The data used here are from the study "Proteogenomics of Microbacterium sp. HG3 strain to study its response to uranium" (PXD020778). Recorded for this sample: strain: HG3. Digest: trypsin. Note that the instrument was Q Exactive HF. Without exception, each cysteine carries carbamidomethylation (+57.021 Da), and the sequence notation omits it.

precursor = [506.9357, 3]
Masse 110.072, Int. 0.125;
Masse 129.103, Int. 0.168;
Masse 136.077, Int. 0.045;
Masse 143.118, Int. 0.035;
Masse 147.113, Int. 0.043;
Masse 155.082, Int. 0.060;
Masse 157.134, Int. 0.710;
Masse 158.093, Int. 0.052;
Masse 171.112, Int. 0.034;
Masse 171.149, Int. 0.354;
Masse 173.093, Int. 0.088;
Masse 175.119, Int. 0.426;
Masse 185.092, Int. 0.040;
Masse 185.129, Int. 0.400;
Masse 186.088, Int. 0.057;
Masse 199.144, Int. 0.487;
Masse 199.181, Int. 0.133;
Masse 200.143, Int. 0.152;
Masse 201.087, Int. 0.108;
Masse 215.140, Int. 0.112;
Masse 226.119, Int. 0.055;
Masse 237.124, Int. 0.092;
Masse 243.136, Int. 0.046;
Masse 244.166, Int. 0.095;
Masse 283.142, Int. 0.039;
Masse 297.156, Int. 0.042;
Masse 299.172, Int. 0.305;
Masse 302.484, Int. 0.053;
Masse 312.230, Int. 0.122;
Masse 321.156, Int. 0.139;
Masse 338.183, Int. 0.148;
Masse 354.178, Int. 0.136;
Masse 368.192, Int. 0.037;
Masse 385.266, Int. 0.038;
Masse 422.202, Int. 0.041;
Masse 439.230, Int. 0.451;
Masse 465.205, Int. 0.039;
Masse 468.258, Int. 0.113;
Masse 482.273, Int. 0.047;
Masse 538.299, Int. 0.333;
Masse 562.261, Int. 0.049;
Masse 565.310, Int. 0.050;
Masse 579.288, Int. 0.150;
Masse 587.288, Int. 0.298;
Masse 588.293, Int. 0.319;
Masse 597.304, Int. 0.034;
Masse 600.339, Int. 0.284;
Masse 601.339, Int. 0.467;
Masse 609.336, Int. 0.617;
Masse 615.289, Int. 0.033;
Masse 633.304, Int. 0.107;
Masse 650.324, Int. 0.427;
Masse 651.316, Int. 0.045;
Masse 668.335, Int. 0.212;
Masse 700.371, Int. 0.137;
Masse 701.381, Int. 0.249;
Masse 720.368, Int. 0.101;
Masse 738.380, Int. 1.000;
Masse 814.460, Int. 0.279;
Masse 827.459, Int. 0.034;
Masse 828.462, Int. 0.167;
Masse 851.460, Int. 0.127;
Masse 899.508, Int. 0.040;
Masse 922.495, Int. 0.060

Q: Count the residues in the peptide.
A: The peptide has 14 residues.

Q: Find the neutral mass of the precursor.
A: 1517.785 Da = 3 × (m/z − 1.00728).

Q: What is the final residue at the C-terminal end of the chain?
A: The residue is arginine (R).

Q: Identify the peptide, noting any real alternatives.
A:
- EGKGPQAIEAVTYR (99%)

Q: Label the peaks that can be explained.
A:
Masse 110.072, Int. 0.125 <unknown>;
Masse 129.103, Int. 0.168 <unknown>;
Masse 136.077, Int. 0.045 <immonium Y>;
Masse 143.118, Int. 0.035 <int AV-CO>;
Masse 147.113, Int. 0.043 <unknown>;
Masse 155.082, Int. 0.060 <int GP>;
Masse 157.134, Int. 0.710 <int AI-CO>;
Masse 158.093, Int. 0.052 <y(1)-NH3>;
Masse 171.112, Int. 0.034 <int AV>;
Masse 171.149, Int. 0.354 <unknown>;
Masse 173.093, Int. 0.088 <int EA-CO>;
Masse 175.119, Int. 0.426 <y(1)>;
Masse 185.092, Int. 0.040 <unknown>;
Masse 185.129, Int. 0.400 <int AI>;
Masse 186.088, Int. 0.057 <unknown>;
Masse 199.144, Int. 0.487 <unknown>;
Masse 199.181, Int. 0.133 <unknown>;
Masse 200.143, Int. 0.152 <unknown>;
Masse 201.087, Int. 0.108 <int EA>;
Masse 215.140, Int. 0.112 <int IE-CO>;
Masse 226.119, Int. 0.055 <b(5)-H2O^2>;
Masse 237.124, Int. 0.092 <unknown>;
Masse 243.136, Int. 0.046 <int IE>;
Masse 244.166, Int. 0.095 <unknown>;
Masse 283.142, Int. 0.039 <int GPQ>;
Masse 297.156, Int. 0.042 <b(3)-H2O>;
Masse 299.172, Int. 0.305 <unknown>;
Masse 302.484, Int. 0.053 <unknown>;
Masse 312.230, Int. 0.122 <unknown>;
Masse 321.156, Int. 0.139 <y(2)-NH3>;
Masse 338.183, Int. 0.148 <y(2)>;
Masse 354.178, Int. 0.136 <b(4)-H2O>;
Masse 368.192, Int. 0.037 <unknown>;
Masse 385.266, Int. 0.038 <unknown>;
Masse 422.202, Int. 0.041 <y(3)-NH3>;
Masse 439.230, Int. 0.451 <y(3)>;
Masse 465.205, Int. 0.039 <unknown>;
Masse 468.258, Int. 0.113 <unknown>;
Masse 482.273, Int. 0.047 <unknown>;
Masse 538.299, Int. 0.333 <y(4)>;
Masse 562.261, Int. 0.049 <unknown>;
Masse 565.310, Int. 0.050 <unknown>;
Masse 579.288, Int. 0.150 <b(6)-H2O>;
Masse 587.288, Int. 0.298 <unknown>;
Masse 588.293, Int. 0.319 <unknown>;
Masse 597.304, Int. 0.034 <b(6)>;
Masse 600.339, Int. 0.284 <unknown>;
Masse 601.339, Int. 0.467 <unknown>;
Masse 609.336, Int. 0.617 <y(5)>;
Masse 615.289, Int. 0.033 <unknown>;
Masse 633.304, Int. 0.107 <unknown>;
Masse 650.324, Int. 0.427 <b(7)-H2O>;
Masse 651.316, Int. 0.045 <b(7)-NH3>;
Masse 668.335, Int. 0.212 <b(7)>;
Masse 700.371, Int. 0.137 <unknown>;
Masse 701.381, Int. 0.249 <unknown>;
Masse 720.368, Int. 0.101 <y(6)-H2O>;
Masse 738.380, Int. 1.000 <y(6)>;
Masse 814.460, Int. 0.279 <unknown>;
Masse 827.459, Int. 0.034 <unknown>;
Masse 828.462, Int. 0.167 <unknown>;
Masse 851.460, Int. 0.127 <y(7)>;
Masse 899.508, Int. 0.040 <unknown>;
Masse 922.495, Int. 0.060 <y(8)>

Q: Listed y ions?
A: y1, y2, y3, y4, y5, y6, y7 and y8.

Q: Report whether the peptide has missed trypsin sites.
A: Yes: after K3 (1 in all).

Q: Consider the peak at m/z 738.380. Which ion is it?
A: The annotation at m/z 738.380 is y(6), which stands for the last 6 residues (EAVTYR), charge 1+.

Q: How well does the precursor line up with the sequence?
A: theoretical_mz=506.9352; error=+1.0 ppm.